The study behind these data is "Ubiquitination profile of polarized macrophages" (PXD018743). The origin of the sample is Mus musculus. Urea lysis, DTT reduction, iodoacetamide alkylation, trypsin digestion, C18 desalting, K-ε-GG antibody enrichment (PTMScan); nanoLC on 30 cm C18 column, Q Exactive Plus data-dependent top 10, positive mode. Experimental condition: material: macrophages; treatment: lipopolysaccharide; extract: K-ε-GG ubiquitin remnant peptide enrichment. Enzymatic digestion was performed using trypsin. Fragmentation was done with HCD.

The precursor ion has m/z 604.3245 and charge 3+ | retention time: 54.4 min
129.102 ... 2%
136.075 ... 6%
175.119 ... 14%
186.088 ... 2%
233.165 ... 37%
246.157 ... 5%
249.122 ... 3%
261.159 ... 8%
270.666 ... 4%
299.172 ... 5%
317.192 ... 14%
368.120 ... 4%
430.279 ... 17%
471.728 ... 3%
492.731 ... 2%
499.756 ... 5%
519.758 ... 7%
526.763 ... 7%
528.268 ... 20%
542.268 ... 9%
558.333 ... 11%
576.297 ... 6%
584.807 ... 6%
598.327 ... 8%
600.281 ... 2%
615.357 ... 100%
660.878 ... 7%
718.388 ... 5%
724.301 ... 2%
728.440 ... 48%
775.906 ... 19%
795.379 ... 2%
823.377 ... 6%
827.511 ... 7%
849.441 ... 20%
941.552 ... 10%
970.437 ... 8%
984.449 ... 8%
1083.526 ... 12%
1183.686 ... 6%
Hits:
#1 LFDDHK[+114.0429]NVLGQLAAR	near certain
PTMs: a diglycine remnant of ubiquitin on K6
Error: +1.7 ppm
Bond coverage: 14 of 14
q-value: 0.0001
Species: Mus musculus
Precursor neutral mass: 1809.952 Da
Stretches of unproven order: none
Matched peaks:
m/z 615.357: y6
m/z 728.440: y7
m/z 233.165: a2
m/z 849.441: y14^2
m/z 775.906: y13^2
m/z 430.279: y4
m/z 317.192: y3
m/z 175.119: y1
m/z 1083.526: b8
m/z 558.333: y5
m/z 941.552: y9
m/z 542.268: b8^2
m/z 984.449: b7
m/z 261.159: b2
m/z 598.327: precursor-H2O^3
m/z 827.511: y8
m/z 660.878: y11^2
m/z 1183.686: y10
m/z 246.157: y2
m/z 299.172: int(LGQ)
m/z 718.388: y12^2
m/z 368.120: int(DDH)
m/z 186.088: int(GQ)
m/z 492.731: b7^2